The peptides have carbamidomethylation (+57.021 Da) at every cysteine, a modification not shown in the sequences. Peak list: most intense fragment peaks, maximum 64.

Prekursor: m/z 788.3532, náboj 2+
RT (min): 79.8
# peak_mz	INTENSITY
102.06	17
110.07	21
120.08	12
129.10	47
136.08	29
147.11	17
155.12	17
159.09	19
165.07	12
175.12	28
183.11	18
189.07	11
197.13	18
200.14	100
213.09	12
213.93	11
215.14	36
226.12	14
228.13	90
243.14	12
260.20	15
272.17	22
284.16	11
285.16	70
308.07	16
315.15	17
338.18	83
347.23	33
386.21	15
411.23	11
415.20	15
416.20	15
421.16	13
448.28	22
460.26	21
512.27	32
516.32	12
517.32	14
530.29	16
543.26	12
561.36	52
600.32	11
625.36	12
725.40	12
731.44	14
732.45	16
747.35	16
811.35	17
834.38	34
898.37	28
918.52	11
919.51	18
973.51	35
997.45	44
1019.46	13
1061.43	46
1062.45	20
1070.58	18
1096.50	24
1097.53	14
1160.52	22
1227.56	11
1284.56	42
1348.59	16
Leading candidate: NIGMVYSGM[Oxidation]GPDYR
Posterior probability: 99%
Formula: C67H102N18O22S2; Precursor error: +3.9 ppm; Backbone bonds with an ion: 8 of 13; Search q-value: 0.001; From protein: Proteasome subunit alpha type (DPMN_075789, A0A9D3YL62); Position in protein: 70-83; Order taken from the database: N1-I2, G8-D12
Annotated peaks: 200.14 = a2; 228.13 = b2; 338.18 = y2; 285.16 = b3; 1061.43 = y9; 997.45 = y9-CH4SO; 834.38 = y8-CH4SO; 136.08 = imm Y; 175.12 = y1; 898.37 = y8; 1160.52 = y10; 811.35 = y7; 1348.59 = y12; 747.35 = b7-H2O; 416.20 = b4; 1227.56 = y11-CH4SO

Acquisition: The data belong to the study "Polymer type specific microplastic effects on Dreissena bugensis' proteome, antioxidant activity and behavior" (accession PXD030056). Origin (species): Dreissena rostriformis bugensis. Conditions of this sample: material: digestive gland. enzyme=trypsin. The spectra were recorded on Q Exactive HF-X.